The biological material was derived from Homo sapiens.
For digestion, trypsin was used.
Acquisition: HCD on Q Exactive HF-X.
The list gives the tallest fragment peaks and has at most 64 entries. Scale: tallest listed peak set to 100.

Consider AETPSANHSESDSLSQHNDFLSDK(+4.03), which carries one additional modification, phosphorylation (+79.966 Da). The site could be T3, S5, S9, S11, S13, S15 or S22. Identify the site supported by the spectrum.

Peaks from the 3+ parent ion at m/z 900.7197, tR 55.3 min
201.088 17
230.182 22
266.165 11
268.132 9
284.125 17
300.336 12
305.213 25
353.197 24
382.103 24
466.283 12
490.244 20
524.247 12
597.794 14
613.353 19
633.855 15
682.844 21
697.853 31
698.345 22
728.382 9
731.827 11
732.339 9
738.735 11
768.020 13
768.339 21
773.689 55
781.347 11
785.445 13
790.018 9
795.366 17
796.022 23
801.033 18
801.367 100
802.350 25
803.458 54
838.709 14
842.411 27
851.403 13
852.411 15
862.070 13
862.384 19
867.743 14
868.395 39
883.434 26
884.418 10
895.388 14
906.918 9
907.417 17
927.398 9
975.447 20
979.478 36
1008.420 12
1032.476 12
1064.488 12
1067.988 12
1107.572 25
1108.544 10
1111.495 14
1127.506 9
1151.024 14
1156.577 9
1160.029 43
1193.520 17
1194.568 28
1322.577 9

Modification site T3, peptide AET(+79.97)PSANHSESDSLSQHNDFLSDK(+4.03). The observation of b3 at 382.103, y20++ at 1111.495 and y21++ at 1160.029 is consistent with T3 and inconsistent with S5. On the basis of b3 at 382.103, y17++ at 975.447 and y21++ at 1160.029, the site that fits is T3, not S9. The observation of b3 at 382.103, y17++ at 975.447 and y21++ at 1160.029 is consistent with T3 and inconsistent with S11.

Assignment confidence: 0.99
Labelled peaks: {"773.689": "y21+++", "1160.029": "y21++", "979.478": "y8", "697.853": "y12++", "1194.568": "y10", "842.411": "y7", "353.197": "y3", "382.103": "b3", "490.244": "y8++", "975.447": "y17++", "613.353": "y5", "907.417": "y16++ isotope", "201.088": "b2", "284.125": "b3-H3PO4", "1111.495": "y20++", "597.794": "y10++", "1151.024": "y21-H2O++", "1032.476": "y18++", "466.283": "y4", "1067.988": "y19++", "266.165": "y2", "728.382": "y6", "906.918": "y16++"}